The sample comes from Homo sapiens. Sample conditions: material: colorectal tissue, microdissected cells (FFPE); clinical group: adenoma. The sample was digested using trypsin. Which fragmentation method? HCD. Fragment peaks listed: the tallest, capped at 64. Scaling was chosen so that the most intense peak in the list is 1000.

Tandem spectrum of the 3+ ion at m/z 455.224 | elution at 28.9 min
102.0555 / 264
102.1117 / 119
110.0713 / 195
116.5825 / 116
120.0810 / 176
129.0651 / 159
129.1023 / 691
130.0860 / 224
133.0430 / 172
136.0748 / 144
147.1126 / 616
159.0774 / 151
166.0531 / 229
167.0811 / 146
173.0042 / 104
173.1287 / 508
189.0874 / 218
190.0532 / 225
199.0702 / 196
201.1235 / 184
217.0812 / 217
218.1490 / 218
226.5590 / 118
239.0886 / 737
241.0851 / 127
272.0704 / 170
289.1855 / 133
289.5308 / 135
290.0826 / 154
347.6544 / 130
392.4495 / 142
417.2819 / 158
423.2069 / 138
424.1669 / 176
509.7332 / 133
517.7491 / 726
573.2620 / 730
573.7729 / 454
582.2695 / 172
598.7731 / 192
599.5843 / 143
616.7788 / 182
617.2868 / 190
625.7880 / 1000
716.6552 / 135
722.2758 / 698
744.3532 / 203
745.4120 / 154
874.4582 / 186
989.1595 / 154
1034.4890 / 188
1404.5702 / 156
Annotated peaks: imm(E) = 102.0555 | y1-H2O+ = 129.1023 | y1-NH3+ = 130.0860 | imm(C(cam)) = 133.0430 | y1+ = 147.1126 | a2+ = 173.1287 | internal-SE-CO = 189.0874 | internal-SE-H2O = 199.0702 | b2+ = 201.1235 | internal-SE = 217.0812 | y2+ = 218.1490 | y3+ = 289.1855 | y4+ = 417.2819 | y9++ = 517.7491 | y10-H2O++ = 573.2620 | y10++ = 582.2695 | y11-H2O++ = 616.7788 | y11++ = 625.7880 | y7+ = 745.4120 | y8+ = 874.4582 | y9+ = 1034.4890
Top hit: LSEC[Carbamidomethyl]EEQAKAAK (confident)
Elemental formula: C55H94N16O22S | Calculated mass: 1362.6449 Da | Taxon: Homo sapiens | Order not fixed by the main ion series: E6-A8